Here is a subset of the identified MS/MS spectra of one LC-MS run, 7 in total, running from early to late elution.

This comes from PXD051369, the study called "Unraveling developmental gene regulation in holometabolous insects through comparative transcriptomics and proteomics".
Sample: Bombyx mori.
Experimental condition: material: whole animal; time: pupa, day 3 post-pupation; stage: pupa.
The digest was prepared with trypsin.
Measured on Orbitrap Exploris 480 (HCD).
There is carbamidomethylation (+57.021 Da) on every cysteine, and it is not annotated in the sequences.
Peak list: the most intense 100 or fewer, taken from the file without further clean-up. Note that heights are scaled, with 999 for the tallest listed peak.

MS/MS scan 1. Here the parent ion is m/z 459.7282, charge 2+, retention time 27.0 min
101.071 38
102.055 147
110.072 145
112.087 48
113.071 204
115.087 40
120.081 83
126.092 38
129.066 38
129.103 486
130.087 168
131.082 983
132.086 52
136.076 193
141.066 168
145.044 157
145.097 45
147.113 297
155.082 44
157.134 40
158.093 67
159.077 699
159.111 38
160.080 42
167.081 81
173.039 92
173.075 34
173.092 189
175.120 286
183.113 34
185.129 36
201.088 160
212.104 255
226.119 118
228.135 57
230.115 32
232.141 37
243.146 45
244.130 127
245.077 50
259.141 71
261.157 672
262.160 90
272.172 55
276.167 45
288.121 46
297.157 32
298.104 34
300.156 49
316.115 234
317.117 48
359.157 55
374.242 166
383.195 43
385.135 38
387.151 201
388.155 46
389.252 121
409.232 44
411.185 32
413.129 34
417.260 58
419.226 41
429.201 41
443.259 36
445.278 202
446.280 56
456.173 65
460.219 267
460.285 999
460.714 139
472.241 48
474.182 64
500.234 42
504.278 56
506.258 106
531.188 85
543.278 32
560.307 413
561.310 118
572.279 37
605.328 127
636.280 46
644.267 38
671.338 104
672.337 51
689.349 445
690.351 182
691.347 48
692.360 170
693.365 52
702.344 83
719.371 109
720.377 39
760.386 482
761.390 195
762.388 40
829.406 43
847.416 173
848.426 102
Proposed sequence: ASAEDAINK
Estimated probability: 90%
Other possibilities: none in contention
Assigned peaks:
147.113: y1
261.157: y2
374.242: y3
445.278: y4
560.307: y5
689.349: y6
760.386: y7
847.416: y8
159.077: b2
230.115: b3
359.157: b4
474.182: b5
129.103: y1-H2O
130.087: y1-NH3
243.146: y2-H2O
244.130: y2-NH3
543.278: y5-NH3
671.338: y6-H2O
829.406: y8-H2O
141.066: b2-H2O
212.104: b3-H2O
456.173: b5-H2O
131.082: a2
157.134: internal AI-CO
173.092: internal AE-CO
185.129: internal AI
201.088: internal AE
228.135: internal IN
245.077: internal ED
288.121: internal SAE
298.104: internal AED-H2O
300.156: internal DAI
316.115: internal AED
387.151: internal AEDA
429.201: internal EDAI
102.055: imm E
132.086: a2 13C
160.080: b2 13C
262.160: y2 13C
317.117: internal AED 13C
388.155: internal AEDA 13C
446.280: y4 13C
561.310: y5 13C
672.337: y6-H2O 13C
690.351: y6 13C
761.390: y7 13C
762.388: y7 13C2
848.426: y8 13C

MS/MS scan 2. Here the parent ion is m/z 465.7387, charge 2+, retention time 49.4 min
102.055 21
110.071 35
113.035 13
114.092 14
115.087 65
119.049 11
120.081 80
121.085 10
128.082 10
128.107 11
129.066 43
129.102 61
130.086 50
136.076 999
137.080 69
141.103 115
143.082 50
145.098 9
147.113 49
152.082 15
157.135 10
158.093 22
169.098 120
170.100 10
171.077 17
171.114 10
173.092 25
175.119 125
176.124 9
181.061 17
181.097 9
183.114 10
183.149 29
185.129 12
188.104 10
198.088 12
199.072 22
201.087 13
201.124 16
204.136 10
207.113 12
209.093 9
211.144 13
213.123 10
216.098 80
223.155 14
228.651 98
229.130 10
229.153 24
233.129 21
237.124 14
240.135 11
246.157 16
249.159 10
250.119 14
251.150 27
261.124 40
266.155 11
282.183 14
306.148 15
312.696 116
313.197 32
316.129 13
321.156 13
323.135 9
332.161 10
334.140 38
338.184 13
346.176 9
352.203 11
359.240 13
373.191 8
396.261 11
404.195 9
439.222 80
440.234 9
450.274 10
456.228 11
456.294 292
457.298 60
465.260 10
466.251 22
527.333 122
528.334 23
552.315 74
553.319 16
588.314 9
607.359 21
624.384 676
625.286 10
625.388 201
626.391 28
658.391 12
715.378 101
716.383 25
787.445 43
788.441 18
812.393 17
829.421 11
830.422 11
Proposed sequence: TNYLTYR
Estimated probability: 99%
Other possibilities: none in contention
Assigned peaks:
175.119: y1
338.184: y2
552.315: y4
715.378: y5
829.421: y6
216.098: b2
158.093: y1-NH3
321.156: y2-NH3
812.393: y6-NH3
198.088: b2-H2O
199.072: b2-NH3
188.104: a2
136.076: imm Y
137.080: imm Y 13C
176.124: y1 13C
553.319: y4 13C
716.383: y5 13C
830.422: y6 13C

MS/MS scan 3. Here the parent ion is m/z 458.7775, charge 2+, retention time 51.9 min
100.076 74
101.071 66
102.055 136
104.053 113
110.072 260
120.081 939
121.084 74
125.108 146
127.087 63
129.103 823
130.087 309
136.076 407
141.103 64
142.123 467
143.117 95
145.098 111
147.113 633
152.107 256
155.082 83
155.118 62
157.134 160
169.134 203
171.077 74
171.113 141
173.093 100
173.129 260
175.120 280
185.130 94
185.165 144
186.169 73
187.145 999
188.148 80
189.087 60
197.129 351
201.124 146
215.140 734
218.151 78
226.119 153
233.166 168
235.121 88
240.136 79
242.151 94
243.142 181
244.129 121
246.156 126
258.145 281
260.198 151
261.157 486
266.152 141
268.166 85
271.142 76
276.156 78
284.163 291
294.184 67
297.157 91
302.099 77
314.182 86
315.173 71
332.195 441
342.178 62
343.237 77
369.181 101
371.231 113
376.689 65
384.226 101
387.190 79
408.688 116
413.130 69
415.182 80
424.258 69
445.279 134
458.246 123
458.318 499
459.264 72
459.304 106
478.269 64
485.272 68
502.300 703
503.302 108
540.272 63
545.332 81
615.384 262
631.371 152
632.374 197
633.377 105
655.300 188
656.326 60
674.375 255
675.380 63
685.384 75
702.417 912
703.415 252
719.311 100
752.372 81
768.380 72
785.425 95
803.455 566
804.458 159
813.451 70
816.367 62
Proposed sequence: LTSLGLANK
Estimated probability: 99%
Other possibilities: none in contention
Assigned peaks:
147.113: y1
261.157: y2
332.195: y3
445.279: y4
502.300: y5
615.384: y6
702.417: y7
215.140: b2
129.103: y1-H2O
130.087: y1-NH3
244.129: y2-NH3
314.182: y3-H2O
485.272: y5-NH3
243.142: y5-NH3++
685.384: y7-NH3
197.129: b2-H2O
284.163: b3-H2O
187.145: a2
143.117: internal LG-CO
157.134: internal LA-CO
171.077: internal TS-H2O
171.113: internal LG
173.129: internal SL-CO
185.130: internal LA
189.087: internal TS
201.124: internal SL
240.136: internal SLG-H2O
242.151: internal GLA
258.145: internal SLG
371.231: internal SLGL
188.148: a2 13C
503.302: y5 13C
703.415: y7 13C

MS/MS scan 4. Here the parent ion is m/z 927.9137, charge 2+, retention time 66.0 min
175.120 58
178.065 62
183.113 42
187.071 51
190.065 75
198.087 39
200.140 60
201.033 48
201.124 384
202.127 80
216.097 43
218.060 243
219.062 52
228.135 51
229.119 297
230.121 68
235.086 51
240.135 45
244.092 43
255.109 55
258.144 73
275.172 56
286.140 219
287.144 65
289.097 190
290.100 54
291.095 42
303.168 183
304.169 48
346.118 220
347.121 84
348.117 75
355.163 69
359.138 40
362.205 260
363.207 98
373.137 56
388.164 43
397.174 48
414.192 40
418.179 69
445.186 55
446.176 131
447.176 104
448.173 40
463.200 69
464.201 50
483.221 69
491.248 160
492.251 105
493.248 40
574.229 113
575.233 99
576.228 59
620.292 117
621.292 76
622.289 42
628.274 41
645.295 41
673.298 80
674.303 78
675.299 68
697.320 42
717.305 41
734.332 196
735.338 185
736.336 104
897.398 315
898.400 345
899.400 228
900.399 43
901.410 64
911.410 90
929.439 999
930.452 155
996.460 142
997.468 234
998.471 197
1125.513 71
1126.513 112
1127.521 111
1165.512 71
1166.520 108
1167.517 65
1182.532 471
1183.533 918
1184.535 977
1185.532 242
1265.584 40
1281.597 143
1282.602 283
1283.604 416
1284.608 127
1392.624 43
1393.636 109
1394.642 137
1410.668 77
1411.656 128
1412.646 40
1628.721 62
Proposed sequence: DLGCQVGEVYNEESQK
Estimated probability: 99%
Other possibilities: none in contention
Assigned peaks:
275.172: y2
362.205: y3
491.248: y4
620.292: y5
734.332: y6
897.398: y7
996.460: y8
1125.513: y9
1182.532: y10
1281.597: y11
229.119: b2
286.140: b3
446.176: b4
574.229: b5
673.298: b6
717.305: y6-NH3
1165.512: y10-NH3
1392.624: y12-NH3
201.124: a2
258.144: a3
418.179: a4
346.118: internal GCQ
373.137: internal NEE
388.164: internal CQV
445.186: internal GCQV
202.127: a2 13C
230.121: b2 13C
287.144: b3 13C
347.121: internal GCQ 13C
363.207: y3 13C
492.251: y4 13C
621.292: y5 13C
622.289: y5 13C2
735.338: y6 13C
736.336: y6 13C2
898.400: y7 13C
899.400: y7 13C2
900.399: y7 13C3

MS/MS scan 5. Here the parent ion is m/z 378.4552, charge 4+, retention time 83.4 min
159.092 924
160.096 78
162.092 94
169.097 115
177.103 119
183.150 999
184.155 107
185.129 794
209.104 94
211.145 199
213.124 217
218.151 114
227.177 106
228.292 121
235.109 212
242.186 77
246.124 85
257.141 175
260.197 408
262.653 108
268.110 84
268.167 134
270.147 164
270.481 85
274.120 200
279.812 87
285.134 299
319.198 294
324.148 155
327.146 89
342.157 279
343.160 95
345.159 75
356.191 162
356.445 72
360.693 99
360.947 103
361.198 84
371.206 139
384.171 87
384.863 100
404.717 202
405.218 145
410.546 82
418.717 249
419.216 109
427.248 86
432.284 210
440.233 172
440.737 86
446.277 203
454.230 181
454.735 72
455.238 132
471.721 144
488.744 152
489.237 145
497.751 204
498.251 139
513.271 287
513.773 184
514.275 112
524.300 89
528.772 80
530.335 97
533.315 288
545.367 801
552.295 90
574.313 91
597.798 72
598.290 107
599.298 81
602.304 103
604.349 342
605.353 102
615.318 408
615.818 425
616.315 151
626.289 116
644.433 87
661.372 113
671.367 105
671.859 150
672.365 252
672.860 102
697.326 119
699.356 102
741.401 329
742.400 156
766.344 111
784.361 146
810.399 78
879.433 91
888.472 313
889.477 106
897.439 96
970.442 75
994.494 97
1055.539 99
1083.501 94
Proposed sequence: APLGFHFHASWLK
Estimated probability: 99%
Other possibilities: none in contention
Assigned peaks:
260.197: y2
446.277: y3
533.315: y4
604.349: y5
741.401: y6
371.206: y6++
888.472: y7
513.271: y8++
615.318: y10++
410.546: y10+++
671.859: y11++
360.693: y12++++
169.097: b2
454.230: b8++
242.186: y2-H2O
268.167: internal PLG
327.146: internal ASW-H2O
342.157: internal GFH
345.159: internal ASW
455.238: internal LGFH
552.295: internal PLGFH
159.092: imm W
160.096: imm W 13C
343.160: internal GFH 13C
360.947: y12++++ 13C
361.198: y12++++ 13C2
454.735: b8++ 13C
513.773: y8++ 13C
514.275: y8++ 13C2
605.353: y5 13C
615.818: y10++ 13C
616.315: y10++ 13C2
742.400: y6 13C
889.477: y7 13C

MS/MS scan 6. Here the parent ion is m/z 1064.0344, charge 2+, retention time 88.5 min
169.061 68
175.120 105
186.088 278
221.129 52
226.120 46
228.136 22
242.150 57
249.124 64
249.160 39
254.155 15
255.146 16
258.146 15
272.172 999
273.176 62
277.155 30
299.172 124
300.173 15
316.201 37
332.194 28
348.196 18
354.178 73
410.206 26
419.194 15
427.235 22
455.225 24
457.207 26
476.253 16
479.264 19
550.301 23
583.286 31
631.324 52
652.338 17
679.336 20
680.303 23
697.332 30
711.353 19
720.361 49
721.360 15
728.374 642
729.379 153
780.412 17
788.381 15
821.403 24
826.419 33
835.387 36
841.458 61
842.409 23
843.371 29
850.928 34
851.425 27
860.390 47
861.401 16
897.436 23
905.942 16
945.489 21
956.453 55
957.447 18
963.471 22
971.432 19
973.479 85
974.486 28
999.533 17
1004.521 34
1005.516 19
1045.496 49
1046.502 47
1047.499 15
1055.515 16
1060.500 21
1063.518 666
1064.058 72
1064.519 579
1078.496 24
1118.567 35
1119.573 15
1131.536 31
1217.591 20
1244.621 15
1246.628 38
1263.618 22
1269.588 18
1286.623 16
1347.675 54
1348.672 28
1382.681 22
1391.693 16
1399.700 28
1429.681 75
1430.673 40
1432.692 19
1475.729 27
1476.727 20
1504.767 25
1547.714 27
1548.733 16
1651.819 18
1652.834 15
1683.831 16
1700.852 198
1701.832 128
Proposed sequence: GQLQPQQTQNYLPPFDPR
Estimated probability: 99%
Other possibilities: none in contention
Assigned peaks:
175.120: y1
272.172: y2
631.324: y5
728.374: y6
841.458: y7
1004.521: y8
1118.567: y9
1246.628: y10
1347.675: y11
1475.729: y12
1700.852: y14
850.928: y14++
186.088: b2
299.172: b3
427.235: b4
652.338: b6
1286.623: b11
1399.700: b12
255.146: y2-NH3
711.353: y6-NH3
1683.831: y14-NH3
842.409: y14-NH3++
905.942: y15-H2O++
169.061: b2-NH3
410.206: b4-NH3
1269.588: b11-NH3
1382.681: b12-NH3
1055.515: precursor-NH3++
226.120: internal QP
242.150: internal QL
249.160: internal YL-CO
277.155: internal YL
354.178: internal QPQ
455.225: internal PQQT
457.207: internal PPFD
583.286: internal PQQTQ
697.332: internal PQQTQN
273.176: y2 13C
300.173: b3 13C
729.379: y6 13C
851.425: y14++ 13C
1005.516: y8 13C
1119.573: y9 13C
1348.672: y11 13C
1476.727: y12 13C

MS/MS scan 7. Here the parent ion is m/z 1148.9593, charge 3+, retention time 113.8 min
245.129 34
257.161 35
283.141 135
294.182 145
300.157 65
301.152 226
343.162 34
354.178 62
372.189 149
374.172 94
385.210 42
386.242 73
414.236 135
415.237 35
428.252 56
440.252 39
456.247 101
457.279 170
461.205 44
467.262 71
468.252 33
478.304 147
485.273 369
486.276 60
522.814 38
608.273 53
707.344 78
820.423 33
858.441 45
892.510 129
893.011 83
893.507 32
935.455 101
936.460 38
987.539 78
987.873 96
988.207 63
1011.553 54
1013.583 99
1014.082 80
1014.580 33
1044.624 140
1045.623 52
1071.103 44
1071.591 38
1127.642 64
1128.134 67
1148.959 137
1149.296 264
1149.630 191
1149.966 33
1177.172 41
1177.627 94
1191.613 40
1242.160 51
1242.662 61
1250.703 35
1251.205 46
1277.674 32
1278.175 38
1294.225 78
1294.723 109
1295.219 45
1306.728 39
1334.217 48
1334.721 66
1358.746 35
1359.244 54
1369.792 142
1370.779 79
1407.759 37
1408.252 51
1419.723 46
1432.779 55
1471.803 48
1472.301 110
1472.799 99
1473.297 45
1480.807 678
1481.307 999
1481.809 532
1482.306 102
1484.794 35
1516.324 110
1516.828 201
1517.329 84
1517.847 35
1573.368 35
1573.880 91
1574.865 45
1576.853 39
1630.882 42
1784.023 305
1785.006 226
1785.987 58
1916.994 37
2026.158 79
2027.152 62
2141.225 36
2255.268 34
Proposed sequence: GKDLAPFESFVLDNKPLGFPLDRPVVDALFK
Estimated probability: 99%
Other possibilities: none in contention
Assigned peaks:
294.182: y2
478.304: y4
1044.624: y9
522.814: y9++
1369.792: y12
1573.880: y14
1784.023: y16
892.510: y16++
2026.158: y18
1013.583: y18++
1071.103: y19++
1127.642: y20++
1177.172: y21++
1250.703: y22++
1294.225: y23++
1358.746: y24++
1480.807: y26++
1516.324: y27++
301.152: b3
414.236: b4
485.273: b5
858.441: b8
1191.613: b11
1419.723: b13
1471.803: y26-H2O++
1472.301: y26-NH3++
283.141: b3-H2O
467.262: b5-H2O
468.252: b5-NH3
386.242: a4
457.279: a5
1148.959: precursor+++
245.129: internal PF
300.157: internal DLA
343.162: internal LDN
374.172: internal PFE
385.210: internal VVDA
415.237: internal PLGF
428.252: internal KDLA
461.205: internal PFES
608.273: internal PFESF
707.344: internal PFESFV
486.276: b5 13C
893.011: y16++ 13C
893.507: y16++ 13C2
1014.082: y18++ 13C
1014.580: y18++ 13C2
1045.623: y9 13C
1128.134: y20++ 13C
1149.296: precursor+++ 13C
1149.630: precursor+++ 13C2
1149.966: precursor+++ 13C3
1251.205: y22++ 13C
1294.723: y23++ 13C
1295.219: y23++ 13C2
1359.244: y24++ 13C
1472.799: y26-NH3++ 13C
1473.297: y26-NH3++ 13C2
1481.307: y26++ 13C
1481.809: y26++ 13C2
1482.306: y26++ 13C3
1516.828: y27++ 13C
1517.329: y27++ 13C2
2027.152: y18 13C